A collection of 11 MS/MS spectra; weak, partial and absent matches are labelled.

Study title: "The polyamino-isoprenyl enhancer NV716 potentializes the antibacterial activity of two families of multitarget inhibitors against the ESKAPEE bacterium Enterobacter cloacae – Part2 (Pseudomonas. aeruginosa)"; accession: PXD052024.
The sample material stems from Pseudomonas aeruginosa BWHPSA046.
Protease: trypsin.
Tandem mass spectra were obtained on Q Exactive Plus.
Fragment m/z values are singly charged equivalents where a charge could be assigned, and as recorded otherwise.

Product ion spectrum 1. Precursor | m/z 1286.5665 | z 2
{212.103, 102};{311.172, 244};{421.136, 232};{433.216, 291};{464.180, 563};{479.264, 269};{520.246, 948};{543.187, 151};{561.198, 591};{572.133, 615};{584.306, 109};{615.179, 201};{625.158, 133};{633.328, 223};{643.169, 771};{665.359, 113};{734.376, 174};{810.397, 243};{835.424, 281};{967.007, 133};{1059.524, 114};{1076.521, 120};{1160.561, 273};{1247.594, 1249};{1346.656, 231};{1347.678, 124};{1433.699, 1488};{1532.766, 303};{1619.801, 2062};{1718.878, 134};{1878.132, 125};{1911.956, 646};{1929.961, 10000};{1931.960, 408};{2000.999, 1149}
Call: M[Oxidation]SGEC[Trioxidation]APNVSVSVSTSHTTISGGGSR, 90%
Calculated mass: 2571.1177 Da | Explained intensity: 89% | Bond coverage: 16 of 25 | From protein: Keratin, type II cytoskeletal 1 (KRT1, P04264)
Fragment assignments:
{212.103, 102} (int PN);{311.172, 244} (int PNV);{421.136, 232} (b4);{433.216, 291} (y5);{464.180, 563} (?);{479.264, 269} (?);{520.246, 948} (y6);{543.187, 151} (?);{561.198, 591} (?);{572.133, 615} (b5);{584.306, 109} (int PNVSVS);{615.179, 201} (?);{625.158, 133} (b6-H2O);{633.328, 223} (y7);{643.169, 771} (b6);{665.359, 113} (?);{734.376, 174} (y8);{810.397, 243} (y17²⁺);{835.424, 281} (y9);{967.007, 133} (?);{1059.524, 114} (y11);{1076.521, 120} (?);{1160.561, 273} (y12);{1247.594, 1249} (y13);{1346.656, 231} (y14);{1347.678, 124} (?);{1433.699, 1488} (y15);{1532.766, 303} (y16);{1619.801, 2062} (y17);{1718.878, 134} (y18);{1878.132, 125} (?);{1911.956, 646} (y20-H2O);{1929.961, 10000} (y20);{1931.960, 408} (?);{2000.999, 1149} (y21)

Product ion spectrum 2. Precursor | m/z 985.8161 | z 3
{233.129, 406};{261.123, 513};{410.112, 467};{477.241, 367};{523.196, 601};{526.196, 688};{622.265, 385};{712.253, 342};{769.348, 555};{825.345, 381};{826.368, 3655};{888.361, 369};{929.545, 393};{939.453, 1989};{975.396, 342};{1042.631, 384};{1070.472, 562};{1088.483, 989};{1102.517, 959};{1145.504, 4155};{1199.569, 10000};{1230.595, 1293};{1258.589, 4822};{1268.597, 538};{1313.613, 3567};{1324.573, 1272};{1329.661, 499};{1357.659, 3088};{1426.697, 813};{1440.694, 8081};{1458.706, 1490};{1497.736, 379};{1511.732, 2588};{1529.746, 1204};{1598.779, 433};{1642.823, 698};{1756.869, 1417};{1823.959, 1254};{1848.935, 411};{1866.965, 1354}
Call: C[Pyro-carbamidomethyl]HELVEHSIGLVTALNPYIGYENSTR, 70%
Fragment assignments:
{233.129, 406} (int PY-CO);{261.123, 513} (int PY);{410.112, 467} (b3);{477.241, 367} (y4);{523.196, 601} (b4);{526.196, 688} (?);{622.265, 385} (b5);{712.253, 342} (?);{769.348, 555} (y6);{825.345, 381} (?);{826.368, 3655} (y7);{888.361, 369} (b7);{929.545, 393} (?);{939.453, 1989} (y8);{975.396, 342} (b8);{1042.631, 384} (?);{1070.472, 562} (b9-H2O);{1088.483, 989} (b9);{1102.517, 959} (y9);{1145.504, 4155} (b10);{1199.569, 10000} (y10);{1230.595, 1293} (a11);{1258.589, 4822} (b11);{1268.597, 538} (?);{1313.613, 3567} (y11);{1324.573, 1272} (?);{1329.661, 499} (a12);{1357.659, 3088} (b12);{1426.697, 813} (y12);{1440.694, 8081} (b13-H2O);{1458.706, 1490} (b13);{1497.736, 379} (y13);{1511.732, 2588} (b14-H2O);{1529.746, 1204} (b14);{1598.779, 433} (y14);{1642.823, 698} (b15);{1756.869, 1417} (b16);{1823.959, 1254} (?);{1848.935, 411} (?);{1866.965, 1354} (?)

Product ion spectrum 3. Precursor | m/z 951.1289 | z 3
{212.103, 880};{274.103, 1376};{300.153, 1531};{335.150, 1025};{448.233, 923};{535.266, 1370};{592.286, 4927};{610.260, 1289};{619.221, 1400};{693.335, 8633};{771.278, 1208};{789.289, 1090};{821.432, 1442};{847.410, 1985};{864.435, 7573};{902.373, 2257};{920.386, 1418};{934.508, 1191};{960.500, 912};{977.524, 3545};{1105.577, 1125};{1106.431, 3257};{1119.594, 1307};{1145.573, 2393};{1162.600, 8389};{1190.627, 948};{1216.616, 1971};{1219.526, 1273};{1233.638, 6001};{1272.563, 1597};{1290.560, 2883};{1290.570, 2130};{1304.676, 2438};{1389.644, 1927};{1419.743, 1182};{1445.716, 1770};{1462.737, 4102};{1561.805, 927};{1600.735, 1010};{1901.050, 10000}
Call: SGETEDSTIADLAVGTAAGQIK[Carbamyl]TGSLC[Carbamidomethyl]R, 90%
Calculated mass: 2850.3665 Da | Explained intensity: 74% | Bond coverage: 17 of 27 | From protein: Enolase (eno, Q9HXZ5)
Fragment assignments:
{212.103, 880} (?);{274.103, 1376} (b3);{300.153, 1531} (?);{335.150, 1025} (y2);{448.233, 923} (y3);{535.266, 1370} (y4);{592.286, 4927} (y5);{610.260, 1289} (?);{619.221, 1400} (b6);{693.335, 8633} (y6);{771.278, 1208} (?);{789.289, 1090} (b8-H2O);{821.432, 1442} (?);{847.410, 1985} (y7-NH3);{864.435, 7573} (y7);{902.373, 2257} (b9-H2O);{920.386, 1418} (b9);{934.508, 1191} (?);{960.500, 912} (y8-NH3);{977.524, 3545} (y8);{1105.577, 1125} (y9);{1106.431, 3257} (?);{1119.594, 1307} (?);{1145.573, 2393} (y10-NH3);{1162.600, 8389} (y10);{1190.627, 948} (?);{1216.616, 1971} (y11-NH3);{1219.526, 1273} (b12);{1233.638, 6001} (y11);{1272.563, 1597} (b13-H2O);{1290.560, 2883} (?);{1290.570, 2130} (b13);{1304.676, 2438} (y12);{1389.644, 1927} (b14);{1419.743, 1182} (?);{1445.716, 1770} (y14-NH3);{1462.737, 4102} (y14);{1561.805, 927} (y15);{1600.735, 1010} (b17-H2O);{1901.050, 10000} (?)

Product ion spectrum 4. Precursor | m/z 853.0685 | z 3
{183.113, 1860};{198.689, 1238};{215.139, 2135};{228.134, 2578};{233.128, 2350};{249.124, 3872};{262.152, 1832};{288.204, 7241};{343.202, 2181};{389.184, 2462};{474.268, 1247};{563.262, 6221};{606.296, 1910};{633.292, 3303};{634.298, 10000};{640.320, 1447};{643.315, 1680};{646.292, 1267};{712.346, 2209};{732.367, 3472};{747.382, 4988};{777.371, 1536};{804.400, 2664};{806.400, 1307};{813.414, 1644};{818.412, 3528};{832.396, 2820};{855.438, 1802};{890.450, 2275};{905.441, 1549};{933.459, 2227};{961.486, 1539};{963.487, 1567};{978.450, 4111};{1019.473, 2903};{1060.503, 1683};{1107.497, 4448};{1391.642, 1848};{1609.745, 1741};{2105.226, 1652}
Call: GVSIAAIN[Deamidated]GYAM[Oxidation]GGGLEC[Carbamidomethyl]ALAC[Carbamidomethyl]DIR as its M+1 isotope, 90%
Calculated mass: 2555.1818 Da | Explained intensity: 42% | Bond coverage: 8 of 24
Fragment assignments:
{183.113, 1860} (?);{198.689, 1238} (?);{215.139, 2135} (?);{228.134, 2578} (int GGL);{233.128, 2350} (?);{249.124, 3872} (?);{262.152, 1832} (?);{288.204, 7241} (y2);{343.202, 2181} (?);{389.184, 2462} (?);{474.268, 1247} (?);{563.262, 6221} (y4);{606.296, 1910} (?);{633.292, 3303} (?);{634.298, 10000} (y5);{640.320, 1447} (?);{643.315, 1680} (?);{646.292, 1267} (?);{712.346, 2209} (?);{732.367, 3472} (?);{747.382, 4988} (y6);{777.371, 1536} (?);{804.400, 2664} (?);{806.400, 1307} (?);{813.414, 1644} (?);{818.412, 3528} (y7);{832.396, 2820} (?);{855.438, 1802} (?);{890.450, 2275} (?);{905.441, 1549} (?);{933.459, 2227} (?);{961.486, 1539} (?);{963.487, 1567} (?);{978.450, 4111} (y8);{1019.473, 2903} (?);{1060.503, 1683} (?);{1107.497, 4448} (y9);{1391.642, 1848} (y13);{1609.745, 1741} (?);{2105.226, 1652} (?)

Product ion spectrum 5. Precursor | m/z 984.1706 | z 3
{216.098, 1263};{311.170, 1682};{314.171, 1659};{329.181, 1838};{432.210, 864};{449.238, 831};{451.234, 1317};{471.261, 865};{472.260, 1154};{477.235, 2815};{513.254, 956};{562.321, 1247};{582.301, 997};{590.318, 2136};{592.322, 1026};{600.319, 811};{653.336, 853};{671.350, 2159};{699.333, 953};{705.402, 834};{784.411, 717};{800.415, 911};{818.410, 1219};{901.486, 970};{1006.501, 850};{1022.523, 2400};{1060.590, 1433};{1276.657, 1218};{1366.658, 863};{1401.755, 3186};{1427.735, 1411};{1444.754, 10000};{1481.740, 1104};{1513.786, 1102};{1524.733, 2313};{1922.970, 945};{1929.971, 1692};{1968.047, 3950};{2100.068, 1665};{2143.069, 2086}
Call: not identified

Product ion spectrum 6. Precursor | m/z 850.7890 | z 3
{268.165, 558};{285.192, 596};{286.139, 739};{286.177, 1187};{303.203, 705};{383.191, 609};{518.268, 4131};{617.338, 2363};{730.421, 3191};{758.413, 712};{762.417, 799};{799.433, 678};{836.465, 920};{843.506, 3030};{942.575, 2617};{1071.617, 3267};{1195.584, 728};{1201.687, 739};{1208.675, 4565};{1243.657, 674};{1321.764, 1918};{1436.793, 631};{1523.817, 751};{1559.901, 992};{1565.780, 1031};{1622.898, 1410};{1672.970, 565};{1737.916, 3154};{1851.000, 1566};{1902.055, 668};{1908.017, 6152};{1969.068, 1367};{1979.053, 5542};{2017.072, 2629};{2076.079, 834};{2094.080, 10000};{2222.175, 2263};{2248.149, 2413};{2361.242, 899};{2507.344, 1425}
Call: TALK[Carbamyl]DAGLDVSDIHEVILVGGQTR, 90%
Calculated mass: 2549.3449 Da | Explained intensity: 79% | Bond coverage: 17 of 23 | From protein: Chaperone protein DnaK (dnaK, Q9HV43)
Fragment assignments:
{268.165, 558} (b3-H2O);{285.192, 596} (int LK[Carbamyl]);{286.139, 739} (int GLD);{286.177, 1187} (b3);{303.203, 705} (?);{383.191, 609} (?);{518.268, 4131} (y5);{617.338, 2363} (y6);{730.421, 3191} (y7);{758.413, 712} (?);{762.417, 799} (y14²⁺);{799.433, 678} (?);{836.465, 920} (?);{843.506, 3030} (y8);{942.575, 2617} (y9);{1071.617, 3267} (y10);{1195.584, 728} (?);{1201.687, 739} (?);{1208.675, 4565} (y11);{1243.657, 674} (?);{1321.764, 1918} (y12);{1436.793, 631} (y13);{1523.817, 751} (y14);{1559.901, 992} (?);{1565.780, 1031} (?);{1622.898, 1410} (y15);{1672.970, 565} (?);{1737.916, 3154} (y16);{1851.000, 1566} (y17);{1902.055, 668} (?);{1908.017, 6152} (y18);{1969.068, 1367} (?);{1979.053, 5542} (y19);{2017.072, 2629} (?);{2076.079, 834} (y20-H2O);{2094.080, 10000} (y20);{2222.175, 2263} (?);{2248.149, 2413} (y21-NH3);{2361.242, 899} (y22-NH3);{2507.344, 1425} (?)

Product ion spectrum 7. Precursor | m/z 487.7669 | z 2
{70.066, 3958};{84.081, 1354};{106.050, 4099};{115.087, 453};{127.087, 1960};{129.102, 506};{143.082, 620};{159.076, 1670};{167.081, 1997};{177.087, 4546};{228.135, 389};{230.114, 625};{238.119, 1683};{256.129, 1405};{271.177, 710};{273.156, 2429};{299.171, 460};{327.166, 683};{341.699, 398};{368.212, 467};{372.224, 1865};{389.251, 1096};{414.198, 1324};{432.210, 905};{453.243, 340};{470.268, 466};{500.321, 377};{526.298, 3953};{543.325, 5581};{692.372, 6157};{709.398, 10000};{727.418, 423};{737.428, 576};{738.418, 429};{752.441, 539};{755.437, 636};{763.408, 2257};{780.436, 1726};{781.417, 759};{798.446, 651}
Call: no confident match

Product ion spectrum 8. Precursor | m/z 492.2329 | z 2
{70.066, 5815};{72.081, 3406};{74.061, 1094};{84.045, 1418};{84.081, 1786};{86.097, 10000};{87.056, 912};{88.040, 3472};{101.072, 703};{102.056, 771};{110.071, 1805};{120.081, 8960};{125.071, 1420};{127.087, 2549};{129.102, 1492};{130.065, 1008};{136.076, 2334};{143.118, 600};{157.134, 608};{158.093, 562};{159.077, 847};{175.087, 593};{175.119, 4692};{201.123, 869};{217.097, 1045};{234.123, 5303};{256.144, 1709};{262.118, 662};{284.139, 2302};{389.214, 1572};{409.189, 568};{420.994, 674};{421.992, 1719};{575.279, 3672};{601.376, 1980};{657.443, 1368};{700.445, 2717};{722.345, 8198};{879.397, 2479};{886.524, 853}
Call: NFFE[Carbamidomethyl]VDR, 90%
Calculated mass: 982.4508 Da | Explained intensity: 44% | Bond coverage: 4 of 6 | From protein: Pyruvate dehydrogenase E1 component (aceE, Q59637)
Fragment assignments:
{70.066, 5815} (?);{72.081, 3406} (imm(V));{74.061, 1094} (?);{84.045, 1418} (?);{84.081, 1786} (?);{86.097, 10000} (?);{87.056, 912} (a1);{88.040, 3472} (imm(D));{101.072, 703} (?);{102.056, 771} (?);{110.071, 1805} (?);{120.081, 8960} (imm(F));{125.071, 1420} (?);{127.087, 2549} (?);{129.102, 1492} (?);{130.065, 1008} (?);{136.076, 2334} (?);{143.118, 600} (?);{157.134, 608} (?);{158.093, 562} (y1-NH3);{159.077, 847} (?);{175.087, 593} (?);{175.119, 4692} (y1);{201.123, 869} (?);{217.097, 1045} (?);{234.123, 5303} (a2);{256.144, 1709} (?);{262.118, 662} (b2);{284.139, 2302} (?);{389.214, 1572} (y3);{409.189, 568} (b3);{420.994, 674} (?);{421.992, 1719} (?);{575.279, 3672} (y4);{601.376, 1980} (?);{657.443, 1368} (?);{700.445, 2717} (?);{722.345, 8198} (y5);{879.397, 2479} (?);{886.524, 853} (?)

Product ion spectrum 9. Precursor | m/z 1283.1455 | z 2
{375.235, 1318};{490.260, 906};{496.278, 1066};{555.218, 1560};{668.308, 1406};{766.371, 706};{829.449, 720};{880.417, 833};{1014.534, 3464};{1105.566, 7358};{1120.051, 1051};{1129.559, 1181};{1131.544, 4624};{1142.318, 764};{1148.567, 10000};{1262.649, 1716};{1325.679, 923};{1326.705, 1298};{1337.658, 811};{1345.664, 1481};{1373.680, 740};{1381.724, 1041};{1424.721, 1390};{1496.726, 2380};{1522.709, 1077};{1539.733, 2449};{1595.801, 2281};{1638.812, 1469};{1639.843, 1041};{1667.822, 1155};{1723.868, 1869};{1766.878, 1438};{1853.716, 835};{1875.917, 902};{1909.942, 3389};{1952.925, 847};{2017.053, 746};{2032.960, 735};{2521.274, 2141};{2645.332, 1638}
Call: VTLDALDAGAVDYLPK[Carbamyl]NFEDISR, 40%
Fragment assignments:
{375.235, 1318} (y3);{490.260, 906} (y4);{496.278, 1066} (?);{555.218, 1560} (?);{668.308, 1406} (?);{766.371, 706} (y6);{829.449, 720} (?);{880.417, 833} (y7);{1014.534, 3464} (?);{1105.566, 7358} (?);{1120.051, 1051} (?);{1129.559, 1181} (?);{1131.544, 4624} (y9-NH3);{1142.318, 764} (?);{1148.567, 10000} (y9);{1262.649, 1716} (?);{1325.679, 923} (?);{1326.705, 1298} (?);{1337.658, 811} (?);{1345.664, 1481} (?);{1373.680, 740} (?);{1381.724, 1041} (?);{1424.721, 1390} (y11);{1496.726, 2380} (?);{1522.709, 1077} (y12-NH3);{1539.733, 2449} (y12);{1595.801, 2281} (?);{1638.812, 1469} (y13);{1639.843, 1041} (?);{1667.822, 1155} (?);{1723.868, 1869} (?);{1766.878, 1438} (y15);{1853.716, 835} (?);{1875.917, 902} (?);{1909.942, 3389} (?);{1952.925, 847} (y17);{2017.053, 746} (?);{2032.960, 735} (?);{2521.274, 2141} (?);{2645.332, 1638} (?)

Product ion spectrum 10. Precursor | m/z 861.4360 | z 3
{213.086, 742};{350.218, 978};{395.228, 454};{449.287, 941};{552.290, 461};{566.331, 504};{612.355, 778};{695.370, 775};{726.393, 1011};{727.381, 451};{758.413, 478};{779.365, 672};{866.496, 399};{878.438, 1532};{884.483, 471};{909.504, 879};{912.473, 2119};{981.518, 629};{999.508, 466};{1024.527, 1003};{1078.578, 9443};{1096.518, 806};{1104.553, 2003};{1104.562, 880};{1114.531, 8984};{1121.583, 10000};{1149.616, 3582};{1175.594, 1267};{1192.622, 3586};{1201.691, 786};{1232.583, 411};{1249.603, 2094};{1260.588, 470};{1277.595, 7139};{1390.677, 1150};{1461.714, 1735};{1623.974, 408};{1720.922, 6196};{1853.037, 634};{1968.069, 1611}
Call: VLHVYNWSDYIAPDTLEK[Carbamyl]FTK, 90%
Calculated mass: 2581.2853 Da | Explained intensity: 64% | Bond coverage: 15 of 20 | From protein: Putrescine-binding periplasmic protein SpuD (spuD, Q9I6J1)
Fragment assignments:
{213.086, 742} (int PD);{350.218, 978} (b3);{395.228, 454} (y3);{449.287, 941} (b4);{552.290, 461} (y9-H2O²⁺);{566.331, 504} (y4);{612.355, 778} (b5);{695.370, 775} (y5);{726.393, 1011} (b6);{727.381, 451} (?);{758.413, 478} (?);{779.365, 672} (?);{866.496, 399} (?);{878.438, 1532} (?);{884.483, 471} (a7);{909.504, 879} (y7);{912.473, 2119} (b7);{981.518, 629} (?);{999.508, 466} (b8);{1024.527, 1003} (y8);{1078.578, 9443} (?);{1096.518, 806} (b9-H2O);{1104.553, 2003} (y9-NH3);{1104.562, 880} (?);{1114.531, 8984} (b9);{1121.583, 10000} (y9);{1149.616, 3582} (?);{1175.594, 1267} (y10-NH3);{1192.622, 3586} (y10);{1201.691, 786} (?);{1232.583, 411} (?);{1249.603, 2094} (a10);{1260.588, 470} (?);{1277.595, 7139} (b10);{1390.677, 1150} (b11);{1461.714, 1735} (b12);{1623.974, 408} (?);{1720.922, 6196} (?);{1853.037, 634} (?);{1968.069, 1611} (?)

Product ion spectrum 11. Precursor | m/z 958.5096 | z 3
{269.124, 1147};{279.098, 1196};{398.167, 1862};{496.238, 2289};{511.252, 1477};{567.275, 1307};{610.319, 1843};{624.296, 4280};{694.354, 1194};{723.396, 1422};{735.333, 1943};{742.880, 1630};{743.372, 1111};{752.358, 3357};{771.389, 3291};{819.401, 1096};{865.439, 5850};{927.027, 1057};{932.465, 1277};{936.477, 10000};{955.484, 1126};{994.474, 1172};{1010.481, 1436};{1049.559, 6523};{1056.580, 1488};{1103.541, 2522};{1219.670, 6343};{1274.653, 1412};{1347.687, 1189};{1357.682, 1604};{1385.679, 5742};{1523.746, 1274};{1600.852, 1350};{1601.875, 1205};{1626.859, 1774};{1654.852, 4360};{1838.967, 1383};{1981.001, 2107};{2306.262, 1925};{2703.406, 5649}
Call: VAPGNELVIAHGN[Deamidated]GPQVGLLALQGAAYDK, 75%
Fragment assignments:
{269.124, 1147} (int PGN);{279.098, 1196} (int YD);{398.167, 1862} (int PGNE);{496.238, 2289} (y4);{511.252, 1477} (int PGNEL);{567.275, 1307} (y5);{610.319, 1843} (int PGNELV);{624.296, 4280} (y6);{694.354, 1194} (?);{723.396, 1422} (?);{735.333, 1943} (y7-NH3);{742.880, 1630} (?);{743.372, 1111} (?);{752.358, 3357} (y7);{771.389, 3291} (?);{819.401, 1096} (?);{865.439, 5850} (y8);{927.027, 1057} (?);{932.465, 1277} (?);{936.477, 10000} (y9);{955.484, 1126} (y19²⁺);{994.474, 1172} (?);{1010.481, 1436} (?);{1049.559, 6523} (y10);{1056.580, 1488} (?);{1103.541, 2522} (?);{1219.670, 6343} (y12);{1274.653, 1412} (?);{1347.687, 1189} (?);{1357.682, 1604} (?);{1385.679, 5742} (?);{1523.746, 1274} (?);{1600.852, 1350} (y16);{1601.875, 1205} (?);{1626.859, 1774} (a17);{1654.852, 4360} (b17);{1838.967, 1383} (?);{1981.001, 2107} (y20);{2306.262, 1925} (y23);{2703.406, 5649} (y27)